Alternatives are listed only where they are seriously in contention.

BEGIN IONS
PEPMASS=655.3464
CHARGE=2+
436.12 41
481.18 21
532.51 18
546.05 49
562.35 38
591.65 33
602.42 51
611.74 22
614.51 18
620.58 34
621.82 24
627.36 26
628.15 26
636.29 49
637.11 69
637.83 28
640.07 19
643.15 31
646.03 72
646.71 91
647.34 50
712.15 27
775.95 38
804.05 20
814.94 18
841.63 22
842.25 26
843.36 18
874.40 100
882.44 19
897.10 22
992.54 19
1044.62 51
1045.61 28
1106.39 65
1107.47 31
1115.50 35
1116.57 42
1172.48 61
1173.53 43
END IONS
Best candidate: HGAGITVQNLDGK
Conf.: high, 99%
PTMs: none | Chemical formula: C55H92N18O19 | Error: -0.3 ppm | Matched intensity: 42% | Organism: Ceratopteris richardii | Measured neutral mass: 1308.678 Da | Order not shown by the fragments: G4-I5, T6-V7, N9-D11, G12-K13
Assignments: b5 (436.12), y5 (546.05), b7 (636.29), precursor-H2O^2+ (646.03), y8 (874.40), y10 (1044.62), y10 iso1 (1045.61), b11 (1106.39), b11 iso1 (1107.47), y11 (1115.50), y12 (1172.48), y12 iso1 (1173.53)

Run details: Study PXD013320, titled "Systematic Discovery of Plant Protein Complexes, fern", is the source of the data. The sample material stems from Ceratopteris richardii. Frozen fronds powdered, extracted in Tris/NaCl/NP40 buffer, fractionated by SEC (BioSep SEC-s4000), SP3 bead digestion with trypsin, C18 desalting, Orbitrap Fusion data-dependent CID, 75 min gradient. Sample details: run type: fraction series; material: frond extract; extract: native extract, size exclusion chromatography. Proteins were subjected to digestion with trypsin. Instrument of acquisition: Orbitrap Fusion. Fragment m/z values are accurate only to about 0.5.